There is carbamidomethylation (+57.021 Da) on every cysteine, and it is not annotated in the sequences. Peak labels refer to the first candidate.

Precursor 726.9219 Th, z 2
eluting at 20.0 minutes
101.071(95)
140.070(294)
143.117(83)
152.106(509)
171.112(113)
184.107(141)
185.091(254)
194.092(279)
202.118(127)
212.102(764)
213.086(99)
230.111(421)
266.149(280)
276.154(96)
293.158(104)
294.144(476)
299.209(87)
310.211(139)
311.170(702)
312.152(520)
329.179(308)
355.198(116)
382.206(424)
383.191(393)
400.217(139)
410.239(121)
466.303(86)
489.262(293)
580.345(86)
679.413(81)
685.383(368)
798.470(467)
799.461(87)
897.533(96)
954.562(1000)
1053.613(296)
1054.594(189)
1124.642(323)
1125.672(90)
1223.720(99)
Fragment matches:
- a1, 101.071
- int VA-CO, 143.117
- int VA, 171.112
- a2, 202.118
- b2-H2O, 212.102
- b2-NH3, 213.086
- b2, 230.111
- y2, 276.154
- int IK(cr), 310.211
- b3-H2O, 311.170
- b3-NH3, 312.152
- b3, 329.179
- b4-H2O, 382.206
- b4-NH3, 383.191
- b4, 400.217
- int K(cr)NV, 410.239
- y4, 489.262
- b11-H2O++, 580.345
- y5, 685.383
- y6, 798.470
- y7, 897.533
- y8, 954.562
- y9, 1053.613
- y10, 1124.642
- y11, 1223.720
What it could be: {"QTVAVGVIK(cr)NVEK": 0.99}
Modified residues: crotonylation on K9; Monoisotopic mass: 1451.8348 Da; Precursor error: -3.8 ppm; Bond coverage: 9 of 12; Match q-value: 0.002; Observed mass: 1451.829 Da; Order not shown by the fragments: Q1-T2, N10-V11, E12-K13

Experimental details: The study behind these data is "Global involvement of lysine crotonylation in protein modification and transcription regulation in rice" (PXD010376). Organism: Oryza sativa. Leaf proteins urea-extracted, TCA precipitated, trypsin digested, high-pH reverse-phase fractionated into 8 fractions, crotonyl-lysine peptides enriched with antibody beads; nano-LC-MS/MS on Q Exactive, top-20 DDA. The digest was prepared with trypsin. The measurements used Q Exactive as the mass spectrometer and HCD for fragmentation.